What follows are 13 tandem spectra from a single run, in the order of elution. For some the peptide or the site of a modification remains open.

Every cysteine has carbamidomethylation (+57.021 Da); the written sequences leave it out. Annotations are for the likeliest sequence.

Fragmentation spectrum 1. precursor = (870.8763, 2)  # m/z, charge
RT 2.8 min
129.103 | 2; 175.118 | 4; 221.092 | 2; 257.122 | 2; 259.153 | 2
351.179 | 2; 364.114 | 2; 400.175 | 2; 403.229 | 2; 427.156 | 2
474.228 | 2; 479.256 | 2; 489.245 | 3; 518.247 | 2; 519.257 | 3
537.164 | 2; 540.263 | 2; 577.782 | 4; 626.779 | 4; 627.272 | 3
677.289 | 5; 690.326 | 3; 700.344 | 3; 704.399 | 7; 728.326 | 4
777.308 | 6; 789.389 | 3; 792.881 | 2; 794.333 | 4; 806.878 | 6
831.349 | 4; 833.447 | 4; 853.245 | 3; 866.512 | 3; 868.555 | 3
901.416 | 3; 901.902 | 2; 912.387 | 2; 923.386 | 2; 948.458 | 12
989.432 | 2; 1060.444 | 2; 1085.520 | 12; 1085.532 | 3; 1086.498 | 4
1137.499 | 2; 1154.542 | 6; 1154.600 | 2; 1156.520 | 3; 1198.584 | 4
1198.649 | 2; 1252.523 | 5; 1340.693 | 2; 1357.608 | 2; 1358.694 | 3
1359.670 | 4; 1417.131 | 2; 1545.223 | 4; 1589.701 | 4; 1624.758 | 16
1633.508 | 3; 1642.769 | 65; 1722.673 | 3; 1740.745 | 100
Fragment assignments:
- 175.12: y1
- 704.40: y6
- 833.45: y7
- 948.46: y8
- 1085.52: y9
- 1198.58: y10
- 700.34: y12++
- 1740.75: prec
Rank 1: S[Phospho]SSSNLHDETESLVR
Certainty: likely, 75%
Alternatives: SSS[Phospho]SNLHDETESLVR (unlikely, 10%); SS[Phospho]SSNLHDETESLVR (unlikely, 5%)
Localization is not certain.

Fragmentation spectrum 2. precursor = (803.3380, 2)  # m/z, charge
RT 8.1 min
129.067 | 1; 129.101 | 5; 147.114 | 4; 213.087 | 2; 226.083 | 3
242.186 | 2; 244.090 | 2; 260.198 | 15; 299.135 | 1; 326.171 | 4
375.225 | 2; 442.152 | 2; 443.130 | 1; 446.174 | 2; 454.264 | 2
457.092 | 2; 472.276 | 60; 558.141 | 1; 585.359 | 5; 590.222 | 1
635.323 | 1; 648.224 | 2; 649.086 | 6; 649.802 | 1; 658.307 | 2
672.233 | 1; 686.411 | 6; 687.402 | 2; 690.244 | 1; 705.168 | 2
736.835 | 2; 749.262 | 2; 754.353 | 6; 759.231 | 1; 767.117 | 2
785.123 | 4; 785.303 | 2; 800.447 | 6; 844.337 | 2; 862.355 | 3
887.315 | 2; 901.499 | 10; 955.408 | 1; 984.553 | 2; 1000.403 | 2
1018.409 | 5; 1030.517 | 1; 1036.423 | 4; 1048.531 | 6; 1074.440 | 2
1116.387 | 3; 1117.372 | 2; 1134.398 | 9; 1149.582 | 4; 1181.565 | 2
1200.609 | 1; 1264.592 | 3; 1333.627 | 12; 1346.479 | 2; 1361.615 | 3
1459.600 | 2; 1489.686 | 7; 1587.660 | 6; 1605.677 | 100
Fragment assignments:
- 147.11: y1
- 260.20: y2
- 375.23: y3
- 472.28: y4
- 585.36: y5
- 686.41: y6
- 800.45: y7
- 901.50: y8
- 1048.53: y9
- 1149.58: y10
- 1264.59: y11
- 457.09: b4
- 558.14: b5
- 705.17: b6
- 1134.40: b10
- 1346.48: b12
- 129.10: y1-H2O
- 242.19: y2-H2O
- 454.26: y4-H2O
- 1030.52: y9-H2O
- 1200.61: y11-CH4SO
- 1333.63: y12-H3PO4
- 244.09: b3-H3PO4
- 1036.42: b10-H3PO4
- 1116.39: b10-H2O
- 1117.37: b10-NH3
- 1361.62: b13-H3PO4
- 754.35: prec-H3PO4++
- 1605.68: prec
- 213.09: internal-PD
- 326.17: internal-LPD
Rank 1: SSS[Phospho]DTM[Oxidation]TNTLPDLK
Certainty: likely, 65%
Alternatives: SS[Phospho]SDTM[Oxidation]TNTLPDLK (unlikely, 20%); S[Phospho]SSDTM[Oxidation]TNTLPDLK (unlikely, 10%)
Localization is not certain.

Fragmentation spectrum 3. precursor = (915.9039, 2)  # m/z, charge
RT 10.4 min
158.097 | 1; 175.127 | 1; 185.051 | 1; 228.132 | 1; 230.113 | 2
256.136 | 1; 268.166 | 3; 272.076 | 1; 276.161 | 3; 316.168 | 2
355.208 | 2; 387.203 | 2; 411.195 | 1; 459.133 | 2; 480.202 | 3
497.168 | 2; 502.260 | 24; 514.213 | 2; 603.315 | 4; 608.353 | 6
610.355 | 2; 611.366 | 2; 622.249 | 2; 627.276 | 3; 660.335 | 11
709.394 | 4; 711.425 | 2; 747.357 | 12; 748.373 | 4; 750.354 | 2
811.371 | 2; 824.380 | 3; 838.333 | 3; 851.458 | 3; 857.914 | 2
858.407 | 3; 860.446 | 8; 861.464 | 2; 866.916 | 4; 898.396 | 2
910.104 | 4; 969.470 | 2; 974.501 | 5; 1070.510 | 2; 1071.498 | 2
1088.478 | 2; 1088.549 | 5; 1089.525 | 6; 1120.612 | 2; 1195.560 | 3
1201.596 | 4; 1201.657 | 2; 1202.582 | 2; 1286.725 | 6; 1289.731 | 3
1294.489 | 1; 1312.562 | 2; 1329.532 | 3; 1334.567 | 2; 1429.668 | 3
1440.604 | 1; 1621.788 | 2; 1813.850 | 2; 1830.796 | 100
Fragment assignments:
- 276.16: y2
- 502.26: y4
- 603.32: y5
- 660.34: y6
- 747.36: y7
- 860.45: y8
- 974.50: y9
- 1088.55: y10
- 1201.60: y11
- 459.13: b4
- 1329.53: b13
- 387.20: y3-H2O
- 1070.51: y10-H2O
- 1071.50: y10-NH3
- 750.35: y15-NH3++
- 866.92: prec-H3PO4++
- 1830.80: prec
Rank 1: FS[Phospho]SGGNLNNLSGTPETR
Certainty: possible, 55%
Alternatives: FSS[Phospho]GGNLNNLSGTPETR (possible, 45%)
Localization is not certain.

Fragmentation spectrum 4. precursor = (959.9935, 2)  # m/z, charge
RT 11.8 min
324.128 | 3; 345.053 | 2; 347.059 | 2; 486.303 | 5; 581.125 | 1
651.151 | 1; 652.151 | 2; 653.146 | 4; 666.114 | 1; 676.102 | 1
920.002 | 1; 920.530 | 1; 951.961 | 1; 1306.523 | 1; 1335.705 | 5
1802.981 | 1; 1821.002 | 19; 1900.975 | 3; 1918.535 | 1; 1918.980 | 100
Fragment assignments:
- 486.30: y4
- 1335.71: b14-H3PO4
- 1918.98: prec
Rank 1: NSSATVTAPLRPAS[Phospho]PLTR
Certainty: possible, 45%

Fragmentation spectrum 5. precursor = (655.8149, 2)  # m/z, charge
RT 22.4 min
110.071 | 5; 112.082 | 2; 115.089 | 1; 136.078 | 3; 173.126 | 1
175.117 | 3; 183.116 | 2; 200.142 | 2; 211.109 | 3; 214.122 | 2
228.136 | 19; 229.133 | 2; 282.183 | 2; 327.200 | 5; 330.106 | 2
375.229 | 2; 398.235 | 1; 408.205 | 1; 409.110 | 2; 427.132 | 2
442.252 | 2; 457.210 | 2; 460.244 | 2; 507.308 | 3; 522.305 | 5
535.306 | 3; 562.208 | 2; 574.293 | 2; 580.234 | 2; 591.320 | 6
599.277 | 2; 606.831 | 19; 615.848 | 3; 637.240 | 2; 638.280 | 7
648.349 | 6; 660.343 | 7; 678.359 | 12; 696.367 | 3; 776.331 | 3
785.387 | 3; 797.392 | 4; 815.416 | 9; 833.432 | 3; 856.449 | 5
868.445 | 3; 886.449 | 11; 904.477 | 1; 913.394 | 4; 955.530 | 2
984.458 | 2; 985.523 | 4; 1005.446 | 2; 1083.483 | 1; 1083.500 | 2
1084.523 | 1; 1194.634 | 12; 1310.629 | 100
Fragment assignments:
- 175.12: y1
- 375.23: y3
- 522.31: y4
- 776.33: y6
- 913.39: y7
- 1083.50: y9
- 599.28: y10++
- 228.14: b2
- 327.20: b3
- 398.24: b4
- 535.31: b5
- 591.32: y5-H3PO4
- 678.36: y6-H3PO4
- 815.42: y7-H3PO4
- 408.21: y7-H3PO4++
- 886.45: y8-H3PO4
- 985.52: y9-H3PO4
- 211.11: b2-NH3
- 200.14: a2
- 507.31: a5
- 606.83: prec-H3PO4++
- 1310.63: prec
- 110.07: imm(H)
Rank 1: LNVAHSS[Phospho]FSLR
Certainty: probable, 85%
Alternatives: LNVAHS[Phospho]SFSLR (unlikely, 10%)
Localization is not certain.
Modified residues: phosphorylation on S7
Calculated monoisotopic mass: 1309.6180 Da
Cleavages seen: 8 of 10

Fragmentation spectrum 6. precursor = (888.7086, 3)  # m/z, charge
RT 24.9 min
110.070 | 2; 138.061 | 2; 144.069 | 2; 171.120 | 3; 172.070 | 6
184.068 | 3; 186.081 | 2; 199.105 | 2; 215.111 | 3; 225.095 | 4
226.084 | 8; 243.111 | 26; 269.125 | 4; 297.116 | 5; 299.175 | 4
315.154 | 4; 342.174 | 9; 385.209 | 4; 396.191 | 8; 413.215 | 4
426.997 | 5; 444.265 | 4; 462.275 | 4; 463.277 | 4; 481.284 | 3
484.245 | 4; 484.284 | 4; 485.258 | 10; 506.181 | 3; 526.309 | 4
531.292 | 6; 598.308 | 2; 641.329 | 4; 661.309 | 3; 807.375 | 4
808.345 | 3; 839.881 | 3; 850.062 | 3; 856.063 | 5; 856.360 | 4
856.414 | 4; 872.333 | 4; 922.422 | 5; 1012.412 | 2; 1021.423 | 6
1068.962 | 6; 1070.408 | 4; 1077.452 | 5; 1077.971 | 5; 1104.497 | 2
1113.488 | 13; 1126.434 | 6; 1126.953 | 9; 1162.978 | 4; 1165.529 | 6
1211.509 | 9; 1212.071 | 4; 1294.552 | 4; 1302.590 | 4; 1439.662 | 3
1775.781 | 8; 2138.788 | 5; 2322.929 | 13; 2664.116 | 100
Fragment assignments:
- 531.29: y5
- 922.42: y8
- 1165.53: y10
- 1302.59: y11
- 1439.66: y12
- 1012.41: y17++
- 2138.79: y18
- 1126.43: y19++
- 2322.93: y20
- 1211.51: y21++
- 172.07: b2
- 243.11: b3
- 342.17: b4
- 413.22: b5
- 526.31: b6
- 641.33: b7
- 856.41: b9
- 1077.45: y19-H3PO4++
- 225.10: b3-H2O
- 226.08: b3-NH3
- 396.19: b5-NH3
- 215.11: a3
- 856.06: prec-H3PO4+++
- 2664.12: prec
- 110.07: imm(H)
Rank 1: NGAVAIDSQS[Phospho]SDHHGWDFEAQNAK
Certainty: possible, 45%
Alternatives: NGAVAIDSQSS[Phospho]DHHGWDFEAQNAK (possible, 40%); NGAVAIDS[Phospho]QSSDHHGWDFEAQNAK (unlikely, 10%)
Localization is not certain.

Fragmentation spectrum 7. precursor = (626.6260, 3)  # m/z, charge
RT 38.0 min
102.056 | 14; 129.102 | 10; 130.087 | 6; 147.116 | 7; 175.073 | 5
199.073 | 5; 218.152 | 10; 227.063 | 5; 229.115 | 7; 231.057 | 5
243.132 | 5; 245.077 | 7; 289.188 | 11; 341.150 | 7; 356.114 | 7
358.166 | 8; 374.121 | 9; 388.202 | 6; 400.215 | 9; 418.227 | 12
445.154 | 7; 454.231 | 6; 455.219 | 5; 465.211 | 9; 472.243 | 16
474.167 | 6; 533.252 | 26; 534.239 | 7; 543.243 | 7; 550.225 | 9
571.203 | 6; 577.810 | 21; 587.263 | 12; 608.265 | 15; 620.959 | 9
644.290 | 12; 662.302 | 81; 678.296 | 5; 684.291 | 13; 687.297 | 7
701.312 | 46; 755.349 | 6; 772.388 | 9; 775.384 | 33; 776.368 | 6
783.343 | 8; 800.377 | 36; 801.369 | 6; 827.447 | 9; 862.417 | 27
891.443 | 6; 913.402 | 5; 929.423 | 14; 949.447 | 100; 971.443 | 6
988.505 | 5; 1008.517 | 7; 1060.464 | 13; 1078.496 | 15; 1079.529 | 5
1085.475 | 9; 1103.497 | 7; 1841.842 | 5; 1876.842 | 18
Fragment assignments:
- 147.12: y1
- 218.15: y2
- 289.19: y3
- 418.23: y4
- 533.25: y5
- 662.30: y6
- 775.38: y7
- 388.20: y7++
- 862.42: y8
- 949.45: y9
- 1078.50: y10
- 231.06: b2
- 472.24: b4
- 587.26: b5
- 701.31: b6
- 800.38: b7
- 929.42: b8
- 465.21: b8++
- 1103.50: b10
- 129.10: y1-H2O
- 130.09: y1-NH3
- 400.22: y4-H2O
- 644.29: y6-H2O
- 1060.46: y10-H2O
- 341.15: b3-H2O
- 454.23: b4-H2O
- 455.22: b4-NH3
- 684.29: b6-NH3
- 783.34: b7-NH3
- 1085.48: b10-H2O
- 543.24: b10-H2O++
- 772.39: a7
- 620.96: prec-NH3+++
- 175.07: internal-SS
- 245.08: internal-ED
- 374.12: internal-EDE
- 102.06: imm(E)
Rank 1: DDKIDNVESSLEDEAAK
Certainty: confident, 99%
Modified residues: none
Calculated monoisotopic mass: 1876.8538 Da
Cleavages seen: 14 of 16

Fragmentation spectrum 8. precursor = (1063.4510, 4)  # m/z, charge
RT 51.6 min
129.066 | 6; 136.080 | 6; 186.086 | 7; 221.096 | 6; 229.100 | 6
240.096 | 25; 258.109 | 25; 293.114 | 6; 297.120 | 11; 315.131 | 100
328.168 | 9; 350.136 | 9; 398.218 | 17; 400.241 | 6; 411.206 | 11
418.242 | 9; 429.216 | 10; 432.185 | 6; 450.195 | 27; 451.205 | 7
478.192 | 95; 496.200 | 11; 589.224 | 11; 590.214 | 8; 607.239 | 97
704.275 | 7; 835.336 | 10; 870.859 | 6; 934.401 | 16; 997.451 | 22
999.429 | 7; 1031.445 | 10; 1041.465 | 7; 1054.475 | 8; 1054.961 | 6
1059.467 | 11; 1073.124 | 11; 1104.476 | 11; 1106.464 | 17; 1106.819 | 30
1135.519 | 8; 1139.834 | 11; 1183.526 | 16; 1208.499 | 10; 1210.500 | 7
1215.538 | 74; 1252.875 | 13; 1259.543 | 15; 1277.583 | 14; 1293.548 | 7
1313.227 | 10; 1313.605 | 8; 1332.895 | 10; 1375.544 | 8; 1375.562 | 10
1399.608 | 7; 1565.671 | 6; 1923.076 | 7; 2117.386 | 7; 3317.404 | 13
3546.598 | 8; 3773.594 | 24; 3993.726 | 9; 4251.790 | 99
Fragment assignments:
- 398.22: y4
- 997.45: y9
- 1375.54: y12
- 870.86: y15++
- 1208.50: y22++
- 1293.55: y24++
- 3317.40: y31
- 1106.46: y31+++
- 1215.54: y34+++
- 3773.59: y35
- 3993.73: y37
- 258.11: b2
- 315.13: b3
- 478.19: b4
- 607.24: b5
- 704.28: b6
- 835.34: b7
- 934.40: b8
- 1277.58: y12-H3PO4
- 1399.61: y26-NH3++
- 3546.60: y34-H3PO4
- 240.10: b2-H2O
- 297.12: b3-H2O
- 589.22: b5-H2O
- 590.21: b5-NH3
- 1104.48: b10-H2O
- 186.09: internal-QG
- 229.10: internal-PM
- 293.11: internal-YE
- 328.17: internal-PMV
- 350.14: internal-GYE
- 429.22: internal-PMVT
Rank 1: [Acetyl]-SQGYEPMVTSGEQQTGLTTAESADHIDPNS[Phospho]PSYHDGGHK
Certainty: probable, 90%
Modified residues: acetylation on the N-terminus and phosphorylation on S30
Calculated monoisotopic mass: 4249.7808 Da
Cleavages seen: 13 of 38

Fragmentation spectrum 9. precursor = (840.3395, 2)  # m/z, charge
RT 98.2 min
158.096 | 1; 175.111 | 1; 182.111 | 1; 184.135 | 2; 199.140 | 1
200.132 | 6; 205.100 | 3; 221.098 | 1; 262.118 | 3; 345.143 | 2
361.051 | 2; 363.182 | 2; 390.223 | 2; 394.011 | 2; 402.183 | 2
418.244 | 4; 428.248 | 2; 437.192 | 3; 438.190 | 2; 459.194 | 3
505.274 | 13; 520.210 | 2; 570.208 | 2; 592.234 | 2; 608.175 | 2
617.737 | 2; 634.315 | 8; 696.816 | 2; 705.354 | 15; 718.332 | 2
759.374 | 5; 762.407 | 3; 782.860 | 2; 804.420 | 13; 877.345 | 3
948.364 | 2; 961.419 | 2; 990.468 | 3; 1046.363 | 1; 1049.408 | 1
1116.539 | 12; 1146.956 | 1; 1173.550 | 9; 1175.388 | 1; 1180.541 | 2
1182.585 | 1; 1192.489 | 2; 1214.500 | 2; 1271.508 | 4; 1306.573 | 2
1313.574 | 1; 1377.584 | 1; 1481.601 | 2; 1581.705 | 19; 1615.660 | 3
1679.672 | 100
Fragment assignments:
- 418.24: y4
- 505.27: y5
- 634.32: y6
- 705.35: y7
- 804.42: y8
- 990.47: y10
- 1214.50: y12
- 1271.51: y13
- 205.10: b2
- 262.12: b3
- 1046.36: b11
- 1175.39: b12
- 1116.54: y12-H3PO4
- 1173.55: y13-H3PO4
- 1377.58: y15-H3PO4
- 877.35: b10-H3PO4
- 1679.67: prec
Rank 1: FGGM[Oxidation]GGS[Phospho]GEVAESGSVR
Certainty: confident, 99%
Modified residues: oxidation on M4 and phosphorylation on S7
Calculated monoisotopic mass: 1678.6658 Da
Cleavages seen: 10 of 16

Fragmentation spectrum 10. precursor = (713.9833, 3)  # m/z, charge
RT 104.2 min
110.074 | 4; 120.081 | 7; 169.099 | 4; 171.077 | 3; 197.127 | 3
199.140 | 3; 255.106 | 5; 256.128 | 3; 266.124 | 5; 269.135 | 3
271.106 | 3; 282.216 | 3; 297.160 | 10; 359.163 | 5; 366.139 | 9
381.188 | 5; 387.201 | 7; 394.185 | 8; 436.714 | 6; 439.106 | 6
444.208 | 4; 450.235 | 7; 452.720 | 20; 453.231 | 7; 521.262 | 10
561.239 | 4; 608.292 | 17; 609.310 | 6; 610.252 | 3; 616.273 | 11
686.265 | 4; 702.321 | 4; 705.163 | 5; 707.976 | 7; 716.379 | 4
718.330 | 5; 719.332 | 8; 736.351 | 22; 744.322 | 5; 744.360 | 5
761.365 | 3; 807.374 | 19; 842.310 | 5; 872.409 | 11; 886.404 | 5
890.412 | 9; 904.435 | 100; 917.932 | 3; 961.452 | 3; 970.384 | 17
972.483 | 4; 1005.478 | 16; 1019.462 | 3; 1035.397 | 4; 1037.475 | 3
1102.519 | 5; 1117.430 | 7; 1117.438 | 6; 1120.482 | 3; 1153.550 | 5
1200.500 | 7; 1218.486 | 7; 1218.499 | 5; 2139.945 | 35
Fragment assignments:
- 521.26: y5
- 608.29: y6
- 736.35: y7
- 807.37: y8
- 904.44: y9
- 452.72: y9++
- 1005.48: y10
- 718.33: y7-H2O
- 719.33: y7-NH3
- 444.21: y9-NH3++
- 842.31: b7-H2O
- 890.41: b8-H3PO4
- 970.38: b8-H2O
- 1037.48: b9-H3PO4
- 1117.44: b9-H2O
- 1218.50: b10-H2O
- 610.25: b10-NH3++
- 761.37: b14-H3PO4++
- 707.98: prec-H2O+++
- 169.10: internal-PA
- 266.12: internal-HQ
- 394.19: internal-HQQ
- 110.07: imm(H)
- 120.08: imm(F)
Rank 1: EGS[Phospho]QLHQQFTPAQSASSEK
Certainty: probable, 90%
Modified residues: phosphorylation on S3
Calculated monoisotopic mass: 2138.9270 Da
Cleavages seen: 6 of 18

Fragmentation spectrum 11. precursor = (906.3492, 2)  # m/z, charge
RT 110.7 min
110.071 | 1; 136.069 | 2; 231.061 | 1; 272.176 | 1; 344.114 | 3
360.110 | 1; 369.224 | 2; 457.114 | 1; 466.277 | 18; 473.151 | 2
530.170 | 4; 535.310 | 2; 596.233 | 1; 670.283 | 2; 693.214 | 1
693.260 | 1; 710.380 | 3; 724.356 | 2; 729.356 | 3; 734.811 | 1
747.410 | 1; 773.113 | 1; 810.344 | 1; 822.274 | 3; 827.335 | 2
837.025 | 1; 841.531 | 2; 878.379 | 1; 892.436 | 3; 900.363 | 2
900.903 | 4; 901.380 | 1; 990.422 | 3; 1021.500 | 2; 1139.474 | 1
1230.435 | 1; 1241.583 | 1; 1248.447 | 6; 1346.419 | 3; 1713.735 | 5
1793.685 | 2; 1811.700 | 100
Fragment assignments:
- 272.18: y2
- 369.22: y3
- 466.28: y4
- 990.42: y8
- 670.28: y11++
- 734.81: y12++
- 344.11: b3
- 473.15: b4
- 530.17: b5
- 822.27: b7
- 1346.42: b11
- 810.34: y7-NH3
- 892.44: y8-H3PO4
- 1021.50: y9-H3PO4
- 1241.58: y11-H3PO4
- 1248.45: b11-H3PO4
- 1811.70: prec
- 110.07: imm(H)
Rank 1: [Acetyl]-ADDEGYEYGHS[Phospho]PPPR
Certainty: confident, 99%
Modified residues: acetylation on the N-terminus and phosphorylation on S11
Calculated monoisotopic mass: 1810.6836 Da
Cleavages seen: 7 of 14

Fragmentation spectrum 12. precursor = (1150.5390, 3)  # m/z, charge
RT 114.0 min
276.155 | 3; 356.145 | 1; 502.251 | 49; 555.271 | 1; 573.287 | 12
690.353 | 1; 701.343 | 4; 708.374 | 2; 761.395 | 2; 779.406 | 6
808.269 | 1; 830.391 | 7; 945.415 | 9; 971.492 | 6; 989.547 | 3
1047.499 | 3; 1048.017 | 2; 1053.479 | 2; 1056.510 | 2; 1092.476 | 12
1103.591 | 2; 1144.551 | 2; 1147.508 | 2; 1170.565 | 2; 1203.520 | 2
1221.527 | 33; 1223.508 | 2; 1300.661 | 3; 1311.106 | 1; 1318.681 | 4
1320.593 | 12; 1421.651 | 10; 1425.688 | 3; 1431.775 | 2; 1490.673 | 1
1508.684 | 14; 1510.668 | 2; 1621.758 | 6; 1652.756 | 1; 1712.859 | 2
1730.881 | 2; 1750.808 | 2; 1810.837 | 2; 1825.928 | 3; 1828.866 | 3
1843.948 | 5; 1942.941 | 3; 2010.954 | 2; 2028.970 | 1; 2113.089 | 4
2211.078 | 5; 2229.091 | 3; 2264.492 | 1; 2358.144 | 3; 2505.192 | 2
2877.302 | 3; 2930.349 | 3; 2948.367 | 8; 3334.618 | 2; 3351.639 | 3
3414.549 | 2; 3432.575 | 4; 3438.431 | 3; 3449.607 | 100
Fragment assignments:
- 276.16: y2
- 502.25: y4
- 573.29: y5
- 701.34: y6
- 830.39: y7
- 945.42: y8
- 1092.48: y9
- 1221.53: y10
- 1320.59: y11
- 1421.65: y12
- 1508.68: y13
- 1621.76: y14
- 1750.81: y15
- 708.37: b7
- 779.41: b8
- 989.55: b10
- 1103.59: b11
- 1318.68: b13
- 1431.78: b14
- 1828.87: b17
- 2028.97: b19
- 2229.09: b21
- 2358.14: b22
- 2505.19: b23
- 2877.30: b26
- 2948.37: b27
- 555.27: y5-H2O
- 1203.52: y10-H2O
- 1490.67: y13-H2O
- 690.35: b7-H2O
- 761.40: b8-H2O
- 1300.66: b13-H2O
- 1730.88: b17-H3PO4
- 1810.84: b17-H2O
- 1843.95: b18-H3PO4
- 2010.95: b19-H2O
- 1056.51: b20-H2O++
- 2211.08: b21-H2O
- 1170.57: b22-H2O++
- 2930.35: b27-H2O
- 1425.69: b27-H3PO4++
- 1144.55: prec-H2O+++
- 3449.61: prec
- 356.15: internal-PEE
Rank 1: EGLASIHAPINSQLS[Phospho]TELSTVEFDEQAPEEK
Certainty: probable, 90%
Alternatives: EGLASIHAPINSQLST[Phospho]ELSTVEFDEQAPEEK (unlikely, 10%)
Localization is not certain.
Modified residues: phosphorylation on S15
Calculated monoisotopic mass: 3448.5923 Da
Cleavages seen: 19 of 30

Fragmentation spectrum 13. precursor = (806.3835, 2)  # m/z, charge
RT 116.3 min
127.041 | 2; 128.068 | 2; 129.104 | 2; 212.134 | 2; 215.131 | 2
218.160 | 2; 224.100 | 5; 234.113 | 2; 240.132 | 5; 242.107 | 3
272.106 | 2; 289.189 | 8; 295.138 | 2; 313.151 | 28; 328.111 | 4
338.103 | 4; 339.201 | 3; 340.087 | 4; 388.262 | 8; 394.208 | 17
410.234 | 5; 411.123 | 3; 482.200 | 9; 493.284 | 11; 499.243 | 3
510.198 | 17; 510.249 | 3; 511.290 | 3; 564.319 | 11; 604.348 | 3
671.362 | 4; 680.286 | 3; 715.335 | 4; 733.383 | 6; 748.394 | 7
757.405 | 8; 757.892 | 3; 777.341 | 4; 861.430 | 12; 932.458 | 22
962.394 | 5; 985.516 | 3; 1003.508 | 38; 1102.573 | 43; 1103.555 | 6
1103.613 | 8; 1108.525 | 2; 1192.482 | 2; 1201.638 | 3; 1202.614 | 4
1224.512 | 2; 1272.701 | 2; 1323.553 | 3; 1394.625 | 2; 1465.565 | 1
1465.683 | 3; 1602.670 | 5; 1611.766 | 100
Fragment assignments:
- 289.19: y3
- 388.26: y4
- 733.38: y7
- 861.43: y8
- 932.46: y9
- 1003.51: y10
- 1102.57: y11
- 1201.64: y12
- 1272.70: y13
- 340.09: b3
- 411.12: b4
- 510.20: b5
- 1224.51: b12
- 1394.63: b14
- 1465.68: b15
- 129.10: y1-H2O
- 671.36: y14-H3PO4++
- 313.15: b4-H3PO4
- 511.29: b6-H3PO4
- 482.20: a5
- 757.41: prec-H3PO4++
- 1611.77: prec
Rank 1: ATS[Phospho]AVVAAQESEVAAK
Certainty: probable, 85%
Alternatives: AT[Phospho]SAVVAAQESEVAAK (unlikely, 15%)
Localization is not certain.
Modified residues: phosphorylation on S3
Calculated monoisotopic mass: 1610.7553 Da
Cleavages seen: 11 of 15

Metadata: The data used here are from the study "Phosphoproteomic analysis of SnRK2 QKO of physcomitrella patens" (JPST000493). Conditions of this sample: organism: Physcomitrella patens. enzyme=trypsin. Recorded on TripleTOF 5600.